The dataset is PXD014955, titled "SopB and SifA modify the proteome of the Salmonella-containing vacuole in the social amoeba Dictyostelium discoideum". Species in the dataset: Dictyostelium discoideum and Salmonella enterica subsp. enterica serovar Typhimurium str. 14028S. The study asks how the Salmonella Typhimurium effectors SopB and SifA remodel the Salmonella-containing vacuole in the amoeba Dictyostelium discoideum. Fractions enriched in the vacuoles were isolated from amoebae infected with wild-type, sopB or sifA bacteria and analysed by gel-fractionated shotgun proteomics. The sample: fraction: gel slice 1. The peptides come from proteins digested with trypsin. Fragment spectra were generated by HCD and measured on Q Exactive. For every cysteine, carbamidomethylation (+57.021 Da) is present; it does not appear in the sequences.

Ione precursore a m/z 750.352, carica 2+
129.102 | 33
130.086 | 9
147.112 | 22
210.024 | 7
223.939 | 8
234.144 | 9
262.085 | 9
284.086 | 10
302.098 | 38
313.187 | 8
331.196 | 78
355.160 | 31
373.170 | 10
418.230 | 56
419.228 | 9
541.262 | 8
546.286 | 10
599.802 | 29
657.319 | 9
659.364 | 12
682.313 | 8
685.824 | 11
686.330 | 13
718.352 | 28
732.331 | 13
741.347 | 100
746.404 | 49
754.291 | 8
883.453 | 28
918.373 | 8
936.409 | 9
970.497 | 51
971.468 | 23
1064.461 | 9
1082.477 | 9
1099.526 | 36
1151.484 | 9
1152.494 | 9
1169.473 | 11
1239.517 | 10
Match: EGDVESHSLQSPSK 0.99
Mods: none; Calculated monoisotopic mass: 1498.6900 Da; Intensity explained: 79%; From protein: Poly [ADP-ribose] polymerase (DDB_G0289141, Q54HY5); Residues: 528-541; Species: Dictyostelium discoideum; Measured neutral mass: 1498.689 Da
Ions assigned: y1-18 = 129.10; y1-17 = 130.09; y1 = 147.11; y2 = 234.14; b3-18 = 284.09; b3 = 302.10; y3-18 = 313.19; y3 = 331.20; y4 = 418.23; y10-18^2+ = 541.26; y5 = 546.29; y11^2+ = 599.80; y12^2+ = 657.32; y6 = 659.36; y13^2+ = 685.82; y13^2+ 13C = 686.33; precursor-18^2+ = 741.35; y7 = 746.40; b7 = 754.29; y8 = 883.45; b9-18 = 936.41; y9 = 970.50; b10-18 = 1064.46; b10 = 1082.48; y10 = 1099.53; b11-18 = 1151.48; b11-17 = 1152.49